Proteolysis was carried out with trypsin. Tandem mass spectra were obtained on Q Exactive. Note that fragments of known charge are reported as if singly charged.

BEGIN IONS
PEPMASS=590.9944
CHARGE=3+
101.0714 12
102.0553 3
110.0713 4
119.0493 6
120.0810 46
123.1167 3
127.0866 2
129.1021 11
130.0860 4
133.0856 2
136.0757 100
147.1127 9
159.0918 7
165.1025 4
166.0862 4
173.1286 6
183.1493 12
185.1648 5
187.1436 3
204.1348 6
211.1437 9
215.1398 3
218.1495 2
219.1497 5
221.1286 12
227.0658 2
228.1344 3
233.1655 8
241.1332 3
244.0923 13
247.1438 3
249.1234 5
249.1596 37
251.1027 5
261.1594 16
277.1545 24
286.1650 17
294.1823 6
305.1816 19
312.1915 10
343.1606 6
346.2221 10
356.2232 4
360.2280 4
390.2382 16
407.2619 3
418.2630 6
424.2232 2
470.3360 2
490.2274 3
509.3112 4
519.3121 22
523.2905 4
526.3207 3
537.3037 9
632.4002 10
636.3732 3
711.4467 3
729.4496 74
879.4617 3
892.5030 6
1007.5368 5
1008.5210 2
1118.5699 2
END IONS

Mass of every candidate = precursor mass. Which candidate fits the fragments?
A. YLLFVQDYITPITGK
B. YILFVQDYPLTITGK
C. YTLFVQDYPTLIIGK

Best fit: B

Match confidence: high
Matched peaks:
101.0714	imm. Q
120.0810	imm. F
129.1021	y1-18
130.0860	y1-17
136.0757	imm. Y
147.1127	y1
183.1493	int PL-28
187.1436	int LT-28
204.1348	y2
211.1437	int PL
215.1398	int LT
219.1497	int FV-28
228.1344	int VQ
233.1655	int LF-28
244.0923	int QD
247.1438	int FV
249.1596	a2
261.1594	int LF
277.1545	b2
294.1823	int PLT-18
305.1816	y3
312.1915	int PLT
343.1606	int VQD
356.2232	y7-18(2+)
360.2280	int LFV
390.2382	b3
418.2630	y4
490.2274	int FVQD
509.3112	a4
519.3121	y5
526.3207	int PLTIT
537.3037	b4
632.4002	y6
636.3732	b5
711.4467	y7-18
729.4496	y7
879.4617	b7
892.5030	y8
1007.5368	y9
1118.5699	y10-17